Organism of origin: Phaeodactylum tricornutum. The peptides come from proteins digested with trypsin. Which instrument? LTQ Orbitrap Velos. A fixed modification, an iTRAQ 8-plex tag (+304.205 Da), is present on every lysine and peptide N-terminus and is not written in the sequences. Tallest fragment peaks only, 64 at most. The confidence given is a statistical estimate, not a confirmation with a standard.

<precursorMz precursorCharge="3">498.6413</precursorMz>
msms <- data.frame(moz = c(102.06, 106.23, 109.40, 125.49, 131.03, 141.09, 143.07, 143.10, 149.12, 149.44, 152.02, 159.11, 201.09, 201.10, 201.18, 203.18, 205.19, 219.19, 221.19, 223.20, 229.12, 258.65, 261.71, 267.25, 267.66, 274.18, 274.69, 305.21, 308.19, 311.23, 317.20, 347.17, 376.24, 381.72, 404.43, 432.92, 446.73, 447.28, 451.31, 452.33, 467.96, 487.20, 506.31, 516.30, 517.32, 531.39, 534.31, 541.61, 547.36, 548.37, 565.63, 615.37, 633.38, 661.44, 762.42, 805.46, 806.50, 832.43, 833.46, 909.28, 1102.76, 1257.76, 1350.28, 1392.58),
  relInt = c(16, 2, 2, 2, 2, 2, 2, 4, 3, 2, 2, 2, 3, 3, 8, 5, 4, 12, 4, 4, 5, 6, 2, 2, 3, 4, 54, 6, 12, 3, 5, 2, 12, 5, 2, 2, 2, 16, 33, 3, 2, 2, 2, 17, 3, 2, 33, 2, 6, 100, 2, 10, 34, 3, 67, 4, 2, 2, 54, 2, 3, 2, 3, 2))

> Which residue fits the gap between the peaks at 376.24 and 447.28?
The gap amounts to 71.04; the matching residue is alanine (A) at residue mass 71.04.

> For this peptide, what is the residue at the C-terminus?
It is lysine (K).

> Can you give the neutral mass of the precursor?
1492.902 Da = 3 × (m/z − 1.00728).

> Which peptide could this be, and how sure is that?
AASVEALPK, almost certain

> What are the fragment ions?
102.06 (imm(E)) | 229.12 (int(VE)) | 274.69 (y2++) | 305.21 (whole tag) | 376.24 (b1+) | 447.28 (b2+) | 451.31 (y1+) | 516.30 (b3-H2O+) | 534.31 (b3+) | 548.37 (y2+) | 615.37 (b4-H2O+) | 633.38 (b4+) | 661.44 (y3+) | 762.42 (b5+) | 833.46 (b6+)

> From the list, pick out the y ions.
y1, y2 and y3.

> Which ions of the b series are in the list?
b1, b2, b3, b4, b5 and b6.